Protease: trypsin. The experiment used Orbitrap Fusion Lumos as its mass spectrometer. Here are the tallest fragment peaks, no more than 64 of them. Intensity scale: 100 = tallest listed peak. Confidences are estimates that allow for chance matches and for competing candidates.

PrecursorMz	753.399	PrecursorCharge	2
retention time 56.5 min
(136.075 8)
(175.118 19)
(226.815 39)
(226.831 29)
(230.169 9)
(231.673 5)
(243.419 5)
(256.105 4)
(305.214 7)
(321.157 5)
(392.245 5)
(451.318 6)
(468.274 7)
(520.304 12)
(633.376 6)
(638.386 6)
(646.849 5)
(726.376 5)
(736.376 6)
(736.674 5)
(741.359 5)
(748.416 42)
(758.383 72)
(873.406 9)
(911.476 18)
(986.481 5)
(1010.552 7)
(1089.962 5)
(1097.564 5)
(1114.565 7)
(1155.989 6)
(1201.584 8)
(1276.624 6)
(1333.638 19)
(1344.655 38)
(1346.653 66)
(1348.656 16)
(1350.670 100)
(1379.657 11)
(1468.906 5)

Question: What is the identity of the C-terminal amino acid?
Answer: R = arginine.

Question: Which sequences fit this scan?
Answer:
1) [TMTpro]-SQLDYVSAYR [99%]

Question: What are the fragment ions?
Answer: 136.075 is Imm-Y | 175.118 is y1 | 305.214 is intact tag | 321.157 is y2-NH3 | 392.245 is b1 | 520.304 is b2 | 741.359 is y6-NH3 | 748.416 is b4 | 758.383 is y6 | 873.406 is y7 | 911.476 is b5 | 986.481 is y8 | 1010.552 is b6 | 1097.564 is b7 | 1114.565 is y9

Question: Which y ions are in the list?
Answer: y1, y6, y7, y8 and y9.

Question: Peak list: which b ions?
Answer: b1, b2, b4, b5, b6 and b7.